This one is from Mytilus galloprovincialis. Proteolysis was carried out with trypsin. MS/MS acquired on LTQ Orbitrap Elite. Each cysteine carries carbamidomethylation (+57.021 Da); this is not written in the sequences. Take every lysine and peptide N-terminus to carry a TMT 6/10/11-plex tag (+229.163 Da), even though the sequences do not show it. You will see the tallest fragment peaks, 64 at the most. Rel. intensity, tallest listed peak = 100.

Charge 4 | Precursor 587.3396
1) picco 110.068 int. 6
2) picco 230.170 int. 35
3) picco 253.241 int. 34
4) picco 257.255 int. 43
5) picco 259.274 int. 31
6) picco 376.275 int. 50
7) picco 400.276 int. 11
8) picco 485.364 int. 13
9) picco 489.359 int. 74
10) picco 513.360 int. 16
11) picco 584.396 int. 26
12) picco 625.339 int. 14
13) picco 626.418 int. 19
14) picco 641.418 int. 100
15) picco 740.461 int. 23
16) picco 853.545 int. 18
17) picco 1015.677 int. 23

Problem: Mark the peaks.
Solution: 230.170 whole tag; 376.275 y1; 400.276 b2; 485.364 a3; 489.359 y2; 513.360 b3; 584.396 b4; 625.339 b10++; 626.418 y3; 641.418 b5; 740.461 y4; 853.545 y5

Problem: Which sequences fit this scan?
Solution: LGIAGHENIDMILNHLK
ID confidence: 99%